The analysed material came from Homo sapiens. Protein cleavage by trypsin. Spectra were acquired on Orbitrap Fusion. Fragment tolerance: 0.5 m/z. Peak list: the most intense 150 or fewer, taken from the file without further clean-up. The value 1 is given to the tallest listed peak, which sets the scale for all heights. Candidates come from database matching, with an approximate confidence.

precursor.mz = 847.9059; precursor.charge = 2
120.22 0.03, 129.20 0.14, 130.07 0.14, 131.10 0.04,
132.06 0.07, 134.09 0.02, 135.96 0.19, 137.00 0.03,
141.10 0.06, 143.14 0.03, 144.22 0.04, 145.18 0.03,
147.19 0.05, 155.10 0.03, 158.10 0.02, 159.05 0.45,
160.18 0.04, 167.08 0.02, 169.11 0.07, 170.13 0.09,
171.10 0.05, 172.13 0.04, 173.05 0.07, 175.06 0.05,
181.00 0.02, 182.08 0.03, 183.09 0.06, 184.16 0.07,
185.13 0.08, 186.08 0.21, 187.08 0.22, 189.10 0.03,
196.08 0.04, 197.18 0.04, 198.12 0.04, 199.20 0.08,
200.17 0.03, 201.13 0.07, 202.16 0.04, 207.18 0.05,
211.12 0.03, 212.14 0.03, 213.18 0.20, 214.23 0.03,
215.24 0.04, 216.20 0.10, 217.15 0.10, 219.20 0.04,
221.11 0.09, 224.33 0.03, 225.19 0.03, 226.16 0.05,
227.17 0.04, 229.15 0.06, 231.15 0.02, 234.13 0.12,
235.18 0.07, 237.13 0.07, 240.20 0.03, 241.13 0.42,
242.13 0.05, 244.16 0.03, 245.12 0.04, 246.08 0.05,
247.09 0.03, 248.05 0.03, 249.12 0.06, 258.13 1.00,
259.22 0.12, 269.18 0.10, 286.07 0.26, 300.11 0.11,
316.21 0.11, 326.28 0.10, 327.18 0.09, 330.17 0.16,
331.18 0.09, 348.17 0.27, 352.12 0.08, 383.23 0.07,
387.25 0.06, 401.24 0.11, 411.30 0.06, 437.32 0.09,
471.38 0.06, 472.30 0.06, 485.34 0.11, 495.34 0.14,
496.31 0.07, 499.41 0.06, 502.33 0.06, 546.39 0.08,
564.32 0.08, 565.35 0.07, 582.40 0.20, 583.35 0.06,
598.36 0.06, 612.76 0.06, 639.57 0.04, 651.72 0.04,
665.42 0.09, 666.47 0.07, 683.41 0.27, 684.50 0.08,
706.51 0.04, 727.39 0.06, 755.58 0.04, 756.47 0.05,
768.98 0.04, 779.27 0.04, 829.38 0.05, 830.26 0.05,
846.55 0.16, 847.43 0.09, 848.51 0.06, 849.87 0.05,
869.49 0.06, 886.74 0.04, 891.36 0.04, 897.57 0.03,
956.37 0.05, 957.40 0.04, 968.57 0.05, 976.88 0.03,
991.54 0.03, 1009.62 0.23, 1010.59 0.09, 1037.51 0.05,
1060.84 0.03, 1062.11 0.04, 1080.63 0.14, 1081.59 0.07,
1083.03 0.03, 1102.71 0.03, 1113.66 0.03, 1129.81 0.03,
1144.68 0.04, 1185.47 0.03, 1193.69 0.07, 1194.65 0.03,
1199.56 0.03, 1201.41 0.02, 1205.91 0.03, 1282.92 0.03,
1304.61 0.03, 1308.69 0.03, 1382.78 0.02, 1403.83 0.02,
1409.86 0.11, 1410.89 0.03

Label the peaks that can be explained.
imm(F) = 120.22; y1-H2O = 129.20; imm(Y) = 135.96; y1 = 147.19; y2-H2O = 216.20; y2-NH3 = 217.15; y2 = 234.13; a2 = 258.13; b2 = 286.07; y3-H2O = 330.17; y3 = 348.17; b3 = 387.25; y4 = 495.34; b4 = 502.33; y5-H2O = 564.32; y5 = 582.40; y5 13C = 583.35; y6-H2O = 665.42; y6 = 683.41; y6 13C = 684.50; y8-H2O = 991.54; y8 = 1009.62; y8 13C = 1010.59; y9 = 1080.63; y9 13C = 1081.59; b9 = 1113.66; y10 = 1193.69; y10 13C = 1194.65; y11 = 1308.69; y12 = 1409.86; y12 13C = 1410.89

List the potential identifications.
WVTDLAYYTSFNSK
Confidence in the match: 99%
Could also be: -